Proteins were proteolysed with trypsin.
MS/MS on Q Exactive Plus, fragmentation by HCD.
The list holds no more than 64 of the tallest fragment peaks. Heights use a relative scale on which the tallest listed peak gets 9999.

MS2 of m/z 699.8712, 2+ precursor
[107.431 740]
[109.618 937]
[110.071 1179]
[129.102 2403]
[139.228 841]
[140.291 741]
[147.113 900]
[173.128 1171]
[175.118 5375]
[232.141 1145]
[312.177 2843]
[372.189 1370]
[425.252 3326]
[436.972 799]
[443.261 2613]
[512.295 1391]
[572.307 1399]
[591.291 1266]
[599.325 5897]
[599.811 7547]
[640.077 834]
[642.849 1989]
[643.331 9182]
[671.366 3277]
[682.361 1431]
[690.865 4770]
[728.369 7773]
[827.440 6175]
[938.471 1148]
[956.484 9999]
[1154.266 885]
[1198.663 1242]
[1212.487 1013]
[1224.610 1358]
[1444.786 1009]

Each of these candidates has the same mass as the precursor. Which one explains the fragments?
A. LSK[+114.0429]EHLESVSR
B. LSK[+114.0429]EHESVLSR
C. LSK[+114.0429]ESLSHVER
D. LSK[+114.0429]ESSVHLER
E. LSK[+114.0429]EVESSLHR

Choice E, LSK[+114.0429]EVESSLHR.

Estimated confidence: very high, 99%
Peak assignments: [(110.071, "imm. H"), (173.128, "a2"), (175.118, "y1"), (312.177, "y2"), (372.189, "int. K[+114.0429]E"), (425.252, "b3-H2O"), (443.261, "b3"), (512.295, "y4"), (572.307, "b4"), (591.291, "y9-NH3(2+)"), (599.325, "y5"), (599.811, "y9(2+)"), (643.331, "y10(2+)"), (671.366, "b5"), (690.865, "prec-H2O(2+)"), (728.369, "y6"), (827.440, "y7"), (938.471, "y8-H2O"), (956.484, "y8"), (1224.610, "b10")]